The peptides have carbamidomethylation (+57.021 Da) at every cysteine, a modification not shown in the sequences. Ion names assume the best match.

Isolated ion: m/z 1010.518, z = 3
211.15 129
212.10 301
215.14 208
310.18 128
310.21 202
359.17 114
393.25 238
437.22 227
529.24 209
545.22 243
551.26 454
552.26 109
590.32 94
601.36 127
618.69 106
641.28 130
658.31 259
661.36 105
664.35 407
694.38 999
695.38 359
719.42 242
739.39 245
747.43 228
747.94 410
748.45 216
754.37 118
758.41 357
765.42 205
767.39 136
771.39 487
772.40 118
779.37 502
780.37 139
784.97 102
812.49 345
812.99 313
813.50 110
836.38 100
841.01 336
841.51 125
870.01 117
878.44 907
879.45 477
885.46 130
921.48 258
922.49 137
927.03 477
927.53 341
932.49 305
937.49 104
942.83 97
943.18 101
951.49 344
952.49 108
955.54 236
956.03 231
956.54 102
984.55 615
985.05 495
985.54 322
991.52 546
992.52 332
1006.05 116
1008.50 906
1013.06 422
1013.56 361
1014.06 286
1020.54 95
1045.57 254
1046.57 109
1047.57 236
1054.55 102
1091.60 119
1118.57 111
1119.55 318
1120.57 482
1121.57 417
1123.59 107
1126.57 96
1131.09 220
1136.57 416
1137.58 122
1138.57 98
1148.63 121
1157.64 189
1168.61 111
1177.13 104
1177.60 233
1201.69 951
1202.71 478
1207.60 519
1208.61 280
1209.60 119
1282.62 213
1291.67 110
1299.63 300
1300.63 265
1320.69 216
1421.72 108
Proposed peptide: unidentified

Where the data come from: organism=Homo sapiens. TAP elution with HCl, SDS-PAGE, 4 gel slices per lane, in-gel trypsin digestion, StageTip desalting, Dionex nanoUPLC C18 coupled to Q Exactive, data-dependent HCD acquisition. The instrument used was Q Exactive. Fragment m/z values are accurate only to about 0.5.